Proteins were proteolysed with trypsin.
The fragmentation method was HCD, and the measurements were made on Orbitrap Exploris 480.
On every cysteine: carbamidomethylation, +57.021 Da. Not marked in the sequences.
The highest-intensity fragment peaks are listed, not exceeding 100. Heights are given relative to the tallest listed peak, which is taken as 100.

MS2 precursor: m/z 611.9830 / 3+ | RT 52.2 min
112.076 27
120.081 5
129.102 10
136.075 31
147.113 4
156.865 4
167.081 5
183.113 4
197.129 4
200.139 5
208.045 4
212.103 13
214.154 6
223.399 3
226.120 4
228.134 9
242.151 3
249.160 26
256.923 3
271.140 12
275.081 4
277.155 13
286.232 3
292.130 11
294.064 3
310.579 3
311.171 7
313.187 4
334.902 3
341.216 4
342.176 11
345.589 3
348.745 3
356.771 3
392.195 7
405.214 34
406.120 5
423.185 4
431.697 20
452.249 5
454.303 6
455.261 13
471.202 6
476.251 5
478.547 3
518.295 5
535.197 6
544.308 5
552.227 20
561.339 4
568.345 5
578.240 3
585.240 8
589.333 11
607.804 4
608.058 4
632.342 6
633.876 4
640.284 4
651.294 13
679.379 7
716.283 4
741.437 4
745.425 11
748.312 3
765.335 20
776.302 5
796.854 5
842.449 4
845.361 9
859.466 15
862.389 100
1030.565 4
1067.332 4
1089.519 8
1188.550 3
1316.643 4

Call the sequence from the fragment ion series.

Precursor at m/z 611.9830 and 3+, hence neutral mass 1832.927 Da.

With water plus a proton (19.018) as the starting point, the y ladder from the C-terminus reads:
y1 147.113: +128.095 = K
y3 392.195: +245.082 = a gap that may be M + N (this step gives no order)
y4 552.227: +160.032 = C(+57.02)
y5 651.294: +99.067 = V
y6 765.335: +114.041 = N
y7 862.389: +97.054 = P
y9 1089.519: +227.130 = a gap that may be A + R, or L/I + N, or Q + V (this step gives no order)
y11 1316.643: +227.124 = a gap that may be A + R, or L/I + N, or Q + V (this step gives no order)
MH+ exceeds the last y ion by 517.29, corresponding to a gap, not read here

b ions read from the N-terminal end; the starting point is a proton (1.007):
b2 277.155: +276.148 = a gap that may be L/I + Y (this step gives no order)
b3 405.214: +128.059 = Q
b4 518.295: +113.081 = L/I
b5 589.333: +71.038 = A
b? 745.425: +156.092 = a gap that may be R, or G + V (this step gives no order)
b? 859.466: +114.041 = N

The complement of y 862.389 lies 113.09 from b 859.466: L/I

These singly charged ions give only part of the sequence: {276.148}QLA{156.092}NLPNVC{245.082}K. L = Leu or Ile.

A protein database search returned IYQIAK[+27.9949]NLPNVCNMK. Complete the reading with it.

276.148: IY, 276.147 by calculation
156.092: K[+27.9949], 156.090 by calculation
245.082: NM, 245.083 by calculation
Whole peptide: calculated 1832.928 Da, measured 1832.927.

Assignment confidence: 90%
Ion assignments:
147.11  y1
392.20  y3
552.23  y4
651.29  y5
765.34  y6
862.39  y7
431.70  y7^2+
1089.52  y9
1316.64  y11
277.16  b2
405.21  b3
518.30  b4
589.33  b5
745.43  b6
859.47  b7
129.10  y1-H2O
535.20  y4-NH3
748.31  y6-NH3
845.36  y7-NH3
423.19  y7-NH3^2+
842.45  b7-NH3
249.16  a2
561.34  a5
200.14  int(AK[+27.9949]-CO)
212.10  int(PN)
214.15  int(QI-CO)
228.13  int(AK[+27.9949])
242.15  int(QI)
271.14  int(K[+27.9949]N)
275.08  int(CN)
292.13  int(YQ)
311.17  int(PNV)
313.19  int(QIA)
341.22  int(IAK[+27.9949])
342.18  int(AK[+27.9949]N)
406.12  int(CNM)
455.26  int(IAK[+27.9949]N)
471.20  int(PNVC)
476.25  int(YQIA)
585.24  int(PNVCN)
716.28  int(PNVCNM)
136.08  imm(Y)